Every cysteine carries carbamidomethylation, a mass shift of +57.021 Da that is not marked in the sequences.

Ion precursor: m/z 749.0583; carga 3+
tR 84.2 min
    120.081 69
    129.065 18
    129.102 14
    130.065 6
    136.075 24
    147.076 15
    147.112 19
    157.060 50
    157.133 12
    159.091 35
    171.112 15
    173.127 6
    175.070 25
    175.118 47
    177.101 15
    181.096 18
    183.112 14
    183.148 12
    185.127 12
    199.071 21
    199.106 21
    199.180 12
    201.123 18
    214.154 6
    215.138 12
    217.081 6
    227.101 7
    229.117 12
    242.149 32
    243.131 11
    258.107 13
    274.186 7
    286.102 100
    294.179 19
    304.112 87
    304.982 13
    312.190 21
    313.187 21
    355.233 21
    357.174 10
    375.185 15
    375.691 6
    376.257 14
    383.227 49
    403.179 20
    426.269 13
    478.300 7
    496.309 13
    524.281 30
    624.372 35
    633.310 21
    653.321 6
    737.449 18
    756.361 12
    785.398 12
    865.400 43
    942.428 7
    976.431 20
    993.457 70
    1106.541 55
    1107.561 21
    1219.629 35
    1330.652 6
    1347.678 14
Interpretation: SSEVPTLALQLLQDPESYVR
Confidence: firm, 99%
Mass error: -4.8 ppm; Explained intensity: 75%; Bond coverage: 14 of 19; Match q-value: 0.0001; Taxon: Mus musculus
Ion assignments:
    120.081 69 = ?
    129.065 18 = ?
    129.102 14 = ?
    130.065 6 = ?
    136.075 24 = Y immonium
    147.076 15 = a2
    147.112 19 = ?
    157.060 50 = b2-H2O
    157.133 12 = internal-LA-CO
    159.091 35 = ?
    171.112 15 = internal-PT-CO
    173.127 6 = ?
    175.070 25 = b2
    175.118 47 = y1
    177.101 15 = ?
    181.096 18 = internal-PT-H2O
    183.112 14 = ?
    183.148 12 = ?
    185.127 12 = internal-LA
    199.071 21 = internal-SE-H2O
    199.106 21 = internal-PT
    199.180 12 = ?
    201.123 18 = internal-EV-CO
    214.154 6 = internal-LQ-CO
    215.138 12 = internal-TL
    217.081 6 = internal-SE
    227.101 7 = internal-PE
    229.117 12 = internal-EV
    242.149 32 = internal-LQ
    243.131 11 = ?
    258.107 13 = ?
    274.186 7 = y2
    286.102 100 = b3-H2O
    294.179 19 = internal-PTL-H2O
    304.112 87 = b3
    304.982 13 = ?
    312.190 21 = internal-PTL
    313.187 21 = internal-ALQ
    355.233 21 = internal-LQL
    357.174 10 = internal-LQD
    375.185 15 = a4
    375.691 6 = y6++
    376.257 14 = ?
    383.227 49 = internal-PTLA
    403.179 20 = b4
    426.269 13 = internal-LALQ
    478.300 7 = ?
    496.309 13 = internal-PTLAL
    524.281 30 = y4
    624.372 35 = internal-PTLALQ
    633.310 21 = ?
    653.321 6 = y5
    737.449 18 = ?
    756.361 12 = ?
    785.398 12 = b8
    865.400 43 = y7
    942.428 7 = ?
    976.431 20 = y8-NH3
    993.457 70 = y8
    1106.541 55 = y9
    1107.561 21 = ?
    1219.629 35 = y10
    1330.652 6 = y11-NH3
    1347.678 14 = y11

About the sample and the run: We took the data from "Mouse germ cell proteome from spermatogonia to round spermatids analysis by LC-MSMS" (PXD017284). Taxon: Mus musculus. The sample: material: male germ cells; fraction: fraction 3. Enzyme: trypsin. These are HCD spectra acquired on Q Exactive HF.